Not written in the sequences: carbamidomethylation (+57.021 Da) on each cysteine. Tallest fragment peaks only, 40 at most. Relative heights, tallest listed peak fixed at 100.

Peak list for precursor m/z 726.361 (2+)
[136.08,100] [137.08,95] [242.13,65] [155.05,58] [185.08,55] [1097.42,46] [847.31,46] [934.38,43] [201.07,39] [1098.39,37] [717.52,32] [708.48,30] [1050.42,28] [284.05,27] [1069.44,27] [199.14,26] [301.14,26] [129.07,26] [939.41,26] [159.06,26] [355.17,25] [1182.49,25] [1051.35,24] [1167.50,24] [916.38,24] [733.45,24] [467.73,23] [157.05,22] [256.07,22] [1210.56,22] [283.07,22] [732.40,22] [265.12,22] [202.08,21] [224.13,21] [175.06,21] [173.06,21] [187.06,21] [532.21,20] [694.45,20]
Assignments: imm Y at 136.08; y1 at 155.05; y2-H2O at 224.13; y2 at 242.13; y3 at 355.17; b8++ at 467.73; b4 at 532.21; parent-H2O++ at 717.52; b6 at 732.40; b7 at 847.31; b8-H2O at 916.38; b8 at 934.38; a9 at 1069.44; b9 at 1097.42; b9 13C at 1098.39; a10 at 1182.49; b10 at 1210.56
First choice: SR[Label:13C(6)15N(4)]YDSIDSYLSK[Label:13C(6)15N(2)]
How sure: confident
Explained intensity: 49%; Protein: Glutamate--cysteine ligase catalytic subunit (GCLC, P48506); Precursor neutral mass: 1450.707 Da; Order not shown by the fragments: S1-D4, S5-I6

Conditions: Sampled organism(s): Homo sapiens. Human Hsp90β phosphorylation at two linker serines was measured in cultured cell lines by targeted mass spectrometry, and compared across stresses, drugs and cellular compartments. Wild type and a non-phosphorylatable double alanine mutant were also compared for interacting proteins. The data come from Orbitrap Fusion. The fragment scans are low resolution (about ±0.5 m/z).